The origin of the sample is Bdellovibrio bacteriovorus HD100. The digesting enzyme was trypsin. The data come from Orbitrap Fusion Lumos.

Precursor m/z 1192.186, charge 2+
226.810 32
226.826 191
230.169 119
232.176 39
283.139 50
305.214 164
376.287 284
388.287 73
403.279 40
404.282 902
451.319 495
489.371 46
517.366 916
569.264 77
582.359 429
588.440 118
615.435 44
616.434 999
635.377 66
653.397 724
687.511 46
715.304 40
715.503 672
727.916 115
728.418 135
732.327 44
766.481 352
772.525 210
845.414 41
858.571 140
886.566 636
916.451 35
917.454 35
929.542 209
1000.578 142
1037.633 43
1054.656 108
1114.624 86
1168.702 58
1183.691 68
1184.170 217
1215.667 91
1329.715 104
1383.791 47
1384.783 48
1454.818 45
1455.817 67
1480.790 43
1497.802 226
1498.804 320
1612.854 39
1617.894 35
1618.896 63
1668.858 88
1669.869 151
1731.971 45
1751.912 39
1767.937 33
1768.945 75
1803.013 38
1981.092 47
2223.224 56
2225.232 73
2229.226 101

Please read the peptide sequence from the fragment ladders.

The precursor at m/z 1192.186, charge 2+, has a neutral mass of 2382.357 Da.

y series | from C-terminus | start H2O + H+ (19.018):
y1 451.319: +432.301 = K(+304.21)
y2 582.359: +131.040 = M
y3 653.397: +71.038 = A
y4 766.481: +113.084 = L/I
y5 929.542: +163.061 = Y
y6 1000.578: +71.036 = A
y7 1114.624: +114.046 = N
y8 1215.667: +101.043 = T
y9 1329.715: +114.048 = N
y11 1497.802: +168.087 = possibly A + P (order not shown)
y13 1668.858: +171.056 = possibly G + N (order not shown)
y14 1767.937: +99.079 = V
Beyond the last y ion, up to the whole peptide (MH+): 615.43 = residues left unassigned

b ladder from the N-terminus, baseline proton = 1.007:
b1 404.282: +403.275 = V with the terminal +304.21
b2 517.366: +113.084 = L/I
b3 616.434: +99.068 = V
b4 715.503: +99.069 = V
b5 772.525: +57.022 = G
b6 886.566: +114.041 = N
b8 1054.656: +168.090 = possibly A + P (order not shown)
b9 1168.702: +114.046 = N
b11 1383.791: +215.089 = possibly N + T, or Q + S (order not shown)
b12 1454.818: +71.027 = A
b13 1617.894: +163.076 = Y

The steps fix (+304.21)-VLVVGN[168.090 Da]NTNAYLAMK(+304.21), where a mass stands for residues that they leave open. Read L as L or I.

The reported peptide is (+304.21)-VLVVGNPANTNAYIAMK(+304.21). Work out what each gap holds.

PA weighs 168.090, for the gap of 168.090.
Total: 2382.359 Da calculated, 2382.357 Da from the precursor.

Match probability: 99%
Ions assigned:
mz,ion
283.14,int(NPA)
305.21,intact tag
376.29,a1
404.28,b1
451.32,y1
489.37,a2
517.37,b2
569.26,int(PANTNA)
582.36,y2
588.44,a3
616.43,b3
653.40,y3
687.51,a4
715.50,b4
766.48,y4
772.53,b5
858.57,a6
886.57,b6
929.54,y5
1000.58,y6
1037.63,b8-NH3
1054.66,b8
1114.62,y7
1168.70,b9
1215.67,y8
1329.72,y9
1383.79,b11
1384.78,b11 isotope
1454.82,b12
1455.82,b12 isotope
1497.80,y11
1498.80,y11 isotope
1617.89,b13
1618.90,b13 isotope
1668.86,y13
1669.87,y13 isotope
1767.94,y14